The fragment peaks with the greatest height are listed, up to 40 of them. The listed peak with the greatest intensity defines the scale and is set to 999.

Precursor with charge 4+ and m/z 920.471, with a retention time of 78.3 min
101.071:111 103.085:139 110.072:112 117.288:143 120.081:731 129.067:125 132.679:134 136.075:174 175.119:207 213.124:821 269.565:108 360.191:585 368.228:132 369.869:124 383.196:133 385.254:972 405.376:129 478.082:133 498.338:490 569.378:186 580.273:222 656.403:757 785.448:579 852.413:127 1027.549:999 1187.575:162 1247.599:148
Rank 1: (ac)-LGFYGLDESDLDKVFHLPTTTFIGGQESALPLR
Match confidence: tentative
Lower-ranked matches: nothing close
Neutral mass: 3677.855 Da
Peak identities:
y10 1027.549
y3 385.254
b2 213.124
y6 656.403
Imm-F 120.081
b3 360.191
y7 785.448
y4 498.338
b5 580.273
y1 175.119
y5 569.378
Imm-Y 136.075
b21-H2O++ 1187.575
y3-NH3 368.228
Imm-H 110.072
Imm-Q 101.071

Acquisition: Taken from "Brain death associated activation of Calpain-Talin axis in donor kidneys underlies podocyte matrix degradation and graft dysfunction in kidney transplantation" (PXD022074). The material is from Homo sapiens. Recorded for this sample: run type: fraction series; material: kidney cortex biopsy, pooled; fraction: gel slice 07. For digestion, trypsin was used. The instrument was Q Exactive HF.